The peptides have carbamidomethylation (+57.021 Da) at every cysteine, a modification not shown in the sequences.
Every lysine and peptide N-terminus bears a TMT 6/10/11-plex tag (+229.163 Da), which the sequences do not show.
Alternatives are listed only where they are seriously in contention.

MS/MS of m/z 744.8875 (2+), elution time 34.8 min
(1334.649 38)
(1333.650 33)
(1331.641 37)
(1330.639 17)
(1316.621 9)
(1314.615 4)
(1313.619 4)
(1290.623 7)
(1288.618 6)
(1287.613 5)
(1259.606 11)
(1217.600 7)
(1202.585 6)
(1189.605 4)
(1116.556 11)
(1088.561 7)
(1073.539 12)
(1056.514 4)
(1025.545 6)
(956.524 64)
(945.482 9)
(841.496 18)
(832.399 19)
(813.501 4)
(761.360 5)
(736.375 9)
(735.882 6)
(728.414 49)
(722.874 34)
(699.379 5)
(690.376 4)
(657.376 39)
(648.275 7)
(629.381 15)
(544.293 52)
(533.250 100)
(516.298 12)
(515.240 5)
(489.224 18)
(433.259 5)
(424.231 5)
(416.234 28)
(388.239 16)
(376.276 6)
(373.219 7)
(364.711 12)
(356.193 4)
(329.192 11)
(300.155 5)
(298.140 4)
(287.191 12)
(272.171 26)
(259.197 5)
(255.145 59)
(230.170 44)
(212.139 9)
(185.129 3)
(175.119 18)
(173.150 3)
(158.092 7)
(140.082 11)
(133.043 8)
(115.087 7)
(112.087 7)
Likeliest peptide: GEQIALDCTPR, near certain
Precursor mass error: -0.0 ppm | Explained intensity: 70% | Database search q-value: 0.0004 | Protein match: Basal cell adhesion molecule (Bcam, Q9ESS6) | Protein's organism: Rattus norvegicus
Peak identities:
m/z 112.087: immonium R-NH3
m/z 133.043: immonium C(cam)
m/z 158.092: y1-NH3
m/z 175.119: y1
m/z 185.129: internal-IA
m/z 230.170: tag ion
m/z 255.145: y2-NH3
m/z 259.197: a1
m/z 272.171: y2
m/z 287.191: b1
m/z 300.155: internal-ALD
m/z 356.193: y3-NH3
m/z 373.219: y3
m/z 388.239: a2
m/z 416.234: b2
m/z 515.240: y4-H2O
m/z 516.298: a3
m/z 533.250: y4
m/z 544.293: b3
m/z 629.381: a4
m/z 648.275: y5
m/z 657.376: b4
m/z 728.414: b5
m/z 735.882: precursor-H2O++
m/z 736.375: precursor-NH3++
m/z 761.360: y6
m/z 813.501: a6
m/z 832.399: y7
m/z 841.496: b6
m/z 945.482: y8
m/z 956.524: b7
m/z 1056.514: y9-NH3
m/z 1073.539: y9
m/z 1088.561: a8
m/z 1116.556: b8
m/z 1189.605: a9
m/z 1202.585: y10
m/z 1217.600: b9

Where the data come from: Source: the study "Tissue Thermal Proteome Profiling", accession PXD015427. The sample originates from Rattus norvegicus. Digested with trypsin. The instrument was Q Exactive, and the fragmentation method was HCD.